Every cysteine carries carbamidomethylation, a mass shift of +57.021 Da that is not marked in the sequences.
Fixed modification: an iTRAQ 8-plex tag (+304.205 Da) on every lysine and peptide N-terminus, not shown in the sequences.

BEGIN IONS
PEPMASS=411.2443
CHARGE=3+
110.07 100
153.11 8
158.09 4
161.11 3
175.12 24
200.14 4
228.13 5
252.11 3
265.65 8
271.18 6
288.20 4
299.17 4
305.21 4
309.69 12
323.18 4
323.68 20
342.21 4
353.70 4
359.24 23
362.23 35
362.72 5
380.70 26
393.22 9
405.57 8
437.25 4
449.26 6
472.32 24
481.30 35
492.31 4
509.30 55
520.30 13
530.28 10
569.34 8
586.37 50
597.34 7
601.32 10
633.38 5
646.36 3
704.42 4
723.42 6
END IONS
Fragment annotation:
- 175.12: y1 +R
- 288.20: y2 +I
- 359.24: y3 +A
- 472.32: y4 +I
- 586.37: y5 +N
- 723.42: y6 +H
- 362.23: b1 +G
- 509.30: b2 +F
- 646.36: b3 +H
- 323.68: b3^2+
- 380.70: b4^2+ +N
- 437.25: b5^2+ +I
- 158.09: y1-NH3
- 271.18: y2-NH3
- 342.21: y3-NH3
- 569.34: y5-NH3
- 353.70: y6-NH3^2+
- 520.30: b7-H2O^2+
- 481.30: a2
- 405.57: p-NH3^3+
- 200.14: int NI-CO
- 228.13: int NI
- 252.11: int HN
- 299.17: int NIA
- 110.07: H immonium
Peptide: GFHNIAIR
Chance of being right: 0.99
Alternative assignments: n/a
Mods: only the fixed ones
Elemental formula: C49[13C]7H90N17[15N]O13
Calculated monoisotopic mass: 1230.7140 Da
Error: -2.4 ppm
Backbone bonds with an ion: 7 of 7
Protein's organism: Phaeodactylum tricornutum

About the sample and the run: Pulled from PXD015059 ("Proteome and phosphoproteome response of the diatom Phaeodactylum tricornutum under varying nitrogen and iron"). Species of origin: Phaeodactylum tricornutum. Recorded for this sample: material: cells. Cleaved with trypsin. Tandem mass spectra were obtained on LTQ Orbitrap Velos.